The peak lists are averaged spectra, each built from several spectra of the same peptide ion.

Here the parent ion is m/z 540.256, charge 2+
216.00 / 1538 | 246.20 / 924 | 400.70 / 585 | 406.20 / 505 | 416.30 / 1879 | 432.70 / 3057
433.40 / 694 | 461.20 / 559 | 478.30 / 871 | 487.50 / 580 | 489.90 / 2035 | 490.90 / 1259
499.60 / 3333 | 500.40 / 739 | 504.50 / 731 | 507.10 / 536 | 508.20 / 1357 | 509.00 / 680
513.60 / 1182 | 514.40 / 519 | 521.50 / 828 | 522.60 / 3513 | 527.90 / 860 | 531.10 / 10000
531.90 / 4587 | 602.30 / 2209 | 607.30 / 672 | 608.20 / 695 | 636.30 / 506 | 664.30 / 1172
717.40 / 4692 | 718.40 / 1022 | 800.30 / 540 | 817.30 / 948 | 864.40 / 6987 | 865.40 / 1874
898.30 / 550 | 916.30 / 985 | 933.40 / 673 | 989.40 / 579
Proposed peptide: TNM(+15.99)DADGLVK
Conf.: almost certain
Other contenders: n/a
Mods: oxidation on M3
Chemical formula: C43H74N12O18S
Bonds covered: 7 of 9
Stretches of unproven order: A5-D6, G7-L8
Ions assigned:
mz,ion
216.00,b2
246.20,y2
416.30,y4
432.70,y8^2
461.20,b4-17
478.30,b4
489.90,y9^2
602.30,y6
636.30,a6
664.30,b6
717.40,y7
718.40,y7+i
817.30,b8-17
864.40,y8
865.40,y8+i
916.30,b9-17
933.40,b9

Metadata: The sample derives from Schizosaccharomyces pombe. Fragmented by CID. Fragment m/z values are accurate only to about 0.5.